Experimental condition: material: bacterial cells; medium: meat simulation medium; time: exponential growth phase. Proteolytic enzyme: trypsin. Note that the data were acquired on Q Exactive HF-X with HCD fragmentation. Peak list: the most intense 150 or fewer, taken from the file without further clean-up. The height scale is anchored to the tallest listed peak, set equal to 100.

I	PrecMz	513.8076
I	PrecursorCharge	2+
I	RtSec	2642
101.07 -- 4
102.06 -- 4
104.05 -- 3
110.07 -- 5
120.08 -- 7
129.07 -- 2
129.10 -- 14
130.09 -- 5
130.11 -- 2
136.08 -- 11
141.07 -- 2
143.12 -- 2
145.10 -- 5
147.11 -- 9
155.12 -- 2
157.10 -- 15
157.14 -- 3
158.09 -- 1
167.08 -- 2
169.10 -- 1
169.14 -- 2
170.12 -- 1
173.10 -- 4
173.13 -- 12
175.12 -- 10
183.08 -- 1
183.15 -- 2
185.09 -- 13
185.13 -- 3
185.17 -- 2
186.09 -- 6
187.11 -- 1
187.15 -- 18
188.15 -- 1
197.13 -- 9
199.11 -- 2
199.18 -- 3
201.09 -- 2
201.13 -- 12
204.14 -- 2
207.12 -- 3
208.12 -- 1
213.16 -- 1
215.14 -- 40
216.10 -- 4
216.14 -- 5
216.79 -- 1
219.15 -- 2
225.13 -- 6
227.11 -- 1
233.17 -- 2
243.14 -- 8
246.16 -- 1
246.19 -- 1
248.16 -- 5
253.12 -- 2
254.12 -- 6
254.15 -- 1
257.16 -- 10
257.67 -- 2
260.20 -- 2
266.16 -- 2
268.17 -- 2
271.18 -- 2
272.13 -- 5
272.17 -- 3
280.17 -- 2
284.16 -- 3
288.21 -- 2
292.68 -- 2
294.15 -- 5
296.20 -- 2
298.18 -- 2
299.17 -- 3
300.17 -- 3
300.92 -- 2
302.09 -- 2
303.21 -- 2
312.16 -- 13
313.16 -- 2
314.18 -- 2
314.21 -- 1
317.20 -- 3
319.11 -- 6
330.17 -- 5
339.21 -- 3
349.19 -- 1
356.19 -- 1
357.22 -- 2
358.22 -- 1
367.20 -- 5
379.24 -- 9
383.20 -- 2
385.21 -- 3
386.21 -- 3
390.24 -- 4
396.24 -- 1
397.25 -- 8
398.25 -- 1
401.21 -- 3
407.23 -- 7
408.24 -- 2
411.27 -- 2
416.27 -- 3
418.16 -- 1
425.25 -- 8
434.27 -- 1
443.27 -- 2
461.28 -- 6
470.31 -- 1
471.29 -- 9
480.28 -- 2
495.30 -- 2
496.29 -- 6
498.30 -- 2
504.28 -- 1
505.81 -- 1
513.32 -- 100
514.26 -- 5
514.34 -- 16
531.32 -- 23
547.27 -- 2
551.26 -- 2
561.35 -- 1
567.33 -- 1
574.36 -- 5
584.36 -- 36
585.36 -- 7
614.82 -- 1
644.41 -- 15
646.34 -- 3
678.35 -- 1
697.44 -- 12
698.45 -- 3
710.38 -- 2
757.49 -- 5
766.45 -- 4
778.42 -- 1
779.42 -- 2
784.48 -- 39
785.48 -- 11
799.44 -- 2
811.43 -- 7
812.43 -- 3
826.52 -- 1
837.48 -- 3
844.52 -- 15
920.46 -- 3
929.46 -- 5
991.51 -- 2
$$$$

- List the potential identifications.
  1. ELSLAPVAAR (high, 99%)

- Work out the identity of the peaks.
  175.12 -> y1; 246.16 -> y2; 317.20 -> y3; 416.27 -> y4; 257.16 -> y5 2+; 584.36 -> y6; 292.68 -> y6 2+; 697.44 -> y7; 784.48 -> y8; 243.14 -> b2; 330.17 -> b3; 158.09 -> y1-NH3; 300.17 -> y3-NH3; 496.29 -> y5-NH3; 567.33 -> y6-NH3; 225.13 -> b2-H2O; 312.16 -> b3-H2O; 425.25 -> b4-H2O; 102.06 -> a1; 215.14 -> a2; 254.15 -> internal SLA-H2O; 268.17 -> internal APV; 272.17 -> internal SLA; 296.20 -> internal LSL-H2O; 314.21 -> internal LSL; 339.21 -> internal APVA; 257.67 -> y5 2+ iso1; 313.16 -> b3-H2O iso1; 585.36 -> y6 iso1; 698.45 -> y7 iso1; 785.48 -> y8 iso1

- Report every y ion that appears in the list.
  y1, y2, y3, y4, y5, y6, y7 and y8.

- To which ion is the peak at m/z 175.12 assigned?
  You are looking at y1 at m/z 175.12, which corresponds to the last residue (R), charge 1+.

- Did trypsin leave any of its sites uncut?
  No site was missed.